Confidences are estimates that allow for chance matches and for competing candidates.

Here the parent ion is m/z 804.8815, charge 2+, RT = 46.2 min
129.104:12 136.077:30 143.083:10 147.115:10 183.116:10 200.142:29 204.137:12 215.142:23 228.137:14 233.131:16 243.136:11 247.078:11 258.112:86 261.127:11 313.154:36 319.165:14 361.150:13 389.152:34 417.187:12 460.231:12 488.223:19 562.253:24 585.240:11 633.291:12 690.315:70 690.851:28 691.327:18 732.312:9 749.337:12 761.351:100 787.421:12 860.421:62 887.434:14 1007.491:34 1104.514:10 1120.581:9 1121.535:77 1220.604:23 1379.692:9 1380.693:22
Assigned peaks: 147.115 is y1, 204.137 is y2, 319.165 is y3, 562.253 is y5, 633.291 is y6, 690.315 is y7, 761.351 is y8, 860.421 is y9, 1007.491 is y10, 1121.535 is y11, 1220.604 is y12, 143.083 is b2, 258.112 is b3, 389.152 is b4, 488.223 is b5, 749.337 is b7, 129.104 is y1-18, 1104.514 is y11-17, 585.240 is b6-17, 732.312 is b7-17, 460.231 is a5, 228.137 is int VAG, 247.078 is int DM, 417.187 is int ADMV
Candidate sequences:
1. AADMVNFVAGANEDGK | near certain, 99%
Calculated mass: 1607.7250 Da; Bond coverage: 13 of 15; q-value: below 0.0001; From protein: Proline--tRNA ligase (proS, A0AB35G0Z0); Location: 350-365; Protein's organism: Leuconostoc gelidum

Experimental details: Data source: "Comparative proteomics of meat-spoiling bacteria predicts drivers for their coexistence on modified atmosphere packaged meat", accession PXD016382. Experimental condition: material: bacterial cells; medium: meat simulation medium; time: exponential growth phase. Digest: trypsin. Measured on Q Exactive HF-X (HCD).